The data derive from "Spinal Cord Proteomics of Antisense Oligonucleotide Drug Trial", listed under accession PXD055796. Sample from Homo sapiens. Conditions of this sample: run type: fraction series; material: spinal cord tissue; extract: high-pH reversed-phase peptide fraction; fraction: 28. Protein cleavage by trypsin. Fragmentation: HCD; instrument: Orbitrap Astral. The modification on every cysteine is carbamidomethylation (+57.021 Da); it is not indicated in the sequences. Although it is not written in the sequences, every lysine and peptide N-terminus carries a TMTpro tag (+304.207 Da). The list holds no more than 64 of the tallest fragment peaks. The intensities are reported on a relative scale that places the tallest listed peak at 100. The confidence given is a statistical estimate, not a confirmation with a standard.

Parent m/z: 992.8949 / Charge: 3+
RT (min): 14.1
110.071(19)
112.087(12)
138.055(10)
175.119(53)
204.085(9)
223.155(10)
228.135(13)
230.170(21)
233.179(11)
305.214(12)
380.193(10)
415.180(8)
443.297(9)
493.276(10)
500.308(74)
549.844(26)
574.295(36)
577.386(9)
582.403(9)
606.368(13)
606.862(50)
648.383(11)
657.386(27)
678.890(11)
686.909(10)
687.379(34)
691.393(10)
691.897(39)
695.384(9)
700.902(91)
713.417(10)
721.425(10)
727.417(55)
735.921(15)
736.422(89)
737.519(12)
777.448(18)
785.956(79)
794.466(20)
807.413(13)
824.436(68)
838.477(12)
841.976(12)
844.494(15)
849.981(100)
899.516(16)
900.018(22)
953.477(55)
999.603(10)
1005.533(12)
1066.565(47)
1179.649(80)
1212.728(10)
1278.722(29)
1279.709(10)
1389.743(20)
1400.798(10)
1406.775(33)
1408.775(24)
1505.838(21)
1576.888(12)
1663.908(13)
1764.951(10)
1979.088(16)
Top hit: KFDVNTSAVQVLIEHIGNLDR
Posterior probability: 99%
Modified residues: only the fixed ones; Monoisotopic mass: 2975.6690 Da; Precursor mass error: -2.0 ppm; Explained intensity: 82%; Backbone bonds with an ion: 16 of 20; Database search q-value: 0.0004; Stretches of unproven order: F2-D3, G17-D20
Fragment matches: 849.981 -> b10 2+, 700.902 -> b7 2+, 736.422 -> b8 2+, 1179.649 -> y10, 785.956 -> b9 2+, 500.308 -> b3 2+, 824.436 -> y7, 953.477 -> y8, 727.417 -> b8-H2O 2+, 175.119 -> y1, 606.862 -> b5 2+, 1066.565 -> y9, 691.897 -> b7-H2O 2+, 574.295 -> y5, 687.379 -> y6, 1406.775 -> y12, 1278.722 -> y11, 657.386 -> b6 2+, 549.844 -> b4 2+, 900.018 -> b11 2+ iso1, 1505.838 -> y13, 1389.743 -> y12-NH3, 110.071 -> imm H, 777.448 -> b9-NH3 2+, 899.516 -> b11 2+, 228.135 -> internal VQ, 807.413 -> y7-NH3, 1663.908 -> y15, 737.519 -> b1, 305.214 -> whole tag, 1576.888 -> y14, 112.087 -> imm R-NH3, 648.383 -> b6-H2O 2+, 380.193 -> internal IEH, 1212.728 -> b5, 1400.798 -> b7, 999.603 -> b3, 493.276 -> internal LIEH, 1764.951 -> y16, 695.384 -> y12-NH3 2+